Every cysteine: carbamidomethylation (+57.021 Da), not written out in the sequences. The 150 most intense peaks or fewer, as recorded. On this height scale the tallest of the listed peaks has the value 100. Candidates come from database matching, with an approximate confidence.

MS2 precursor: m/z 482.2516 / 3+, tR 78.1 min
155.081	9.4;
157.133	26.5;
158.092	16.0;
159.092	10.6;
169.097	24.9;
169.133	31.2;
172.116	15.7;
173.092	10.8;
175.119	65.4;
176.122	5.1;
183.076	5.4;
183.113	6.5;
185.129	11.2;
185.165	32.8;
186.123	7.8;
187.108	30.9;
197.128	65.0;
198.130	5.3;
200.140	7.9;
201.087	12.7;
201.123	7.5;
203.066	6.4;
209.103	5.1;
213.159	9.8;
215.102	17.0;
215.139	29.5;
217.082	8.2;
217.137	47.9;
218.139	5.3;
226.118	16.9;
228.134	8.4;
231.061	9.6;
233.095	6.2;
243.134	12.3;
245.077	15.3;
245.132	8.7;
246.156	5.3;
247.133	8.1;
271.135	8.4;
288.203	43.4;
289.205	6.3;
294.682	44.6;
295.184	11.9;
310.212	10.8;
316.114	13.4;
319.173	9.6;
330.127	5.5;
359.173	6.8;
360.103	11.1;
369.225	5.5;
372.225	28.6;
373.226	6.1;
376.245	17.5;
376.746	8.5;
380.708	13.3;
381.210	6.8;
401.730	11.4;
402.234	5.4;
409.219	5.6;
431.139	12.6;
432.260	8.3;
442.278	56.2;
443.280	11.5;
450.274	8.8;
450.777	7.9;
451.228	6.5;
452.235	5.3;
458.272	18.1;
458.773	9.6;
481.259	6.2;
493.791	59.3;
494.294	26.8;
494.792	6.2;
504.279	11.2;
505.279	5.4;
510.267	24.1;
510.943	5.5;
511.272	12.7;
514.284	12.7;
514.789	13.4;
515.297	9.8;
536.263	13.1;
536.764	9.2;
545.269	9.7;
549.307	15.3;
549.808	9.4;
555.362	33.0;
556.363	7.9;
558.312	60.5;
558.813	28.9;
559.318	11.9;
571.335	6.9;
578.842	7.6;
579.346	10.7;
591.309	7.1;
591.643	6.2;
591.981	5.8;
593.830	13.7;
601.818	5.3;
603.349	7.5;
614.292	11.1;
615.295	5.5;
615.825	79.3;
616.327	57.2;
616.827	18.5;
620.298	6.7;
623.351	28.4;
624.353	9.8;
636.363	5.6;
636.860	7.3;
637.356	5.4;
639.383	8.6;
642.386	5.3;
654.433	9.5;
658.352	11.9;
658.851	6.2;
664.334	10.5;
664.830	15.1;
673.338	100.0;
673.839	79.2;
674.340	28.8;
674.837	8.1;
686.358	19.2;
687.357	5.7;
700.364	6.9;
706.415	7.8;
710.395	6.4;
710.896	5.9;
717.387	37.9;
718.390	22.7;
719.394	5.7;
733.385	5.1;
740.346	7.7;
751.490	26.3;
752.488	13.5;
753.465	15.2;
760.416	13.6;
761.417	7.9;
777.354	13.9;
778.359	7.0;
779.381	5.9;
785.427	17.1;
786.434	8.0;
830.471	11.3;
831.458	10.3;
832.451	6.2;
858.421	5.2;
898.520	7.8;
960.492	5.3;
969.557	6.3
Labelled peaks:
| m/z | ion |
|---|---|
| 175.119 | y1 |
| 215.139 | a2 |
| 623.351 | y5 |
| 510.267 | y4 |
| 158.092 | y1-NH3 |
| 760.416 | y6 |
| 380.708 | y6(2+) |
| 536.263 | y9-H2O(2+) |
| 511.272 | y4 M+1 |
| 243.134 | b2 |
| 658.352 | y11(2+) |
| 624.353 | y5 M+1 |
| 545.269 | y9(2+) |
| 536.764 | y9-H2O(2+) M+1 |
| 761.417 | y6 M+1 |
| 381.210 | y6(2+) M+1 |
| 658.851 | y11(2+) M+1 |
| 409.219 | y3 |
| 601.818 | y10(2+) |
| 960.492 | y8 |
| 176.122 | y1 M+1 |
Proposed peptide: ELLEEAHLTAYR
Confidence: 90%
Runners-up: VDDEALVDRISGR 5%
Mods: none
Backbone bonds with an ion: 9 of 11
Species: Ruegeria pomeroyi
Neutral mass: 1443.733 Da
Order not shown by the fragments: E5-A6, A10-Y11

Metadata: Organisms in this study: Alteromonas macleodii and Ruegeria pomeroyi DSS-3. Experimental condition: strain: DSS-3; material: cells; medium: glucose + acetate. The protease here was trypsin. Instrument used: Orbitrap Fusion.